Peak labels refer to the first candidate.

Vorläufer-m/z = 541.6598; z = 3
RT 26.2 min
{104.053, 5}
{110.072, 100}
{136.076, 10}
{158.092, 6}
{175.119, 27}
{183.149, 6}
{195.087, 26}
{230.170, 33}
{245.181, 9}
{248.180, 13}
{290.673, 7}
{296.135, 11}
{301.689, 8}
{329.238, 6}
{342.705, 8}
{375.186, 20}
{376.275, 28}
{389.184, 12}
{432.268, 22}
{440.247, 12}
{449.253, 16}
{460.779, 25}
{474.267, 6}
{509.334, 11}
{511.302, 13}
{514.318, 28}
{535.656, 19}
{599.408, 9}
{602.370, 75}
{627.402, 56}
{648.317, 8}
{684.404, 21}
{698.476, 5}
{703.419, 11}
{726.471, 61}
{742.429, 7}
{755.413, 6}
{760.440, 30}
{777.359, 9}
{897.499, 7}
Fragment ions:
mz,ion
376.275,y1 +K[TMT6plex]
602.370,y3 +PE
301.689,y3++
703.419,y4 +T
760.440,y5 +G
897.499,y6 +H
449.253,y6++
329.238,b1 +[TMT6plex]-V
514.318,b3 +AN
627.402,b4 +L
726.471,b5 +V
432.268,b6++ +H
460.779,b7++ +G
511.302,b8++ +T
742.429,y5-H2O
440.247,y6-H2O++
599.408,a4
698.476,a5
535.656,parent-H2O+++
195.087,int HG
296.135,int HGT
110.072,Imm-H
230.170,intact tag
What it could be:
#1 [TMT6plex]-VANLVHGTPEK[TMT6plex] (99%)
Modified residues: a TMT 6/10/11-plex tag on the N-terminus and a TMT 6/10/11-plex tag on K11
Molecular formula: C67[13C]8H125N17[15N]2O20
Theoretical neutral mass: 1621.9557 Da
Error: +1.1 ppm
Explained intensity: 77%
Cleavages seen: 8 of 10
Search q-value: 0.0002
Protein: Uncharacterized protein (DQK91_08605, A0A6P1ZJ68)
Location: 41-51
Protein's organism: Oceanidesulfovibrio marinus
Order not fixed by the main ion series: A2-N3, P9-E10

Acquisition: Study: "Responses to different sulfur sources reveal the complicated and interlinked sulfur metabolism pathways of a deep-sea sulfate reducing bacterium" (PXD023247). The sample comes from Oceanidesulfovibrio marinus. Sample conditions: run type: fraction series; strain: CS1; material: cells. The peptides result from digestion with trypsin. Fragmentation by HCD; spectra measured on Q Exactive Plus.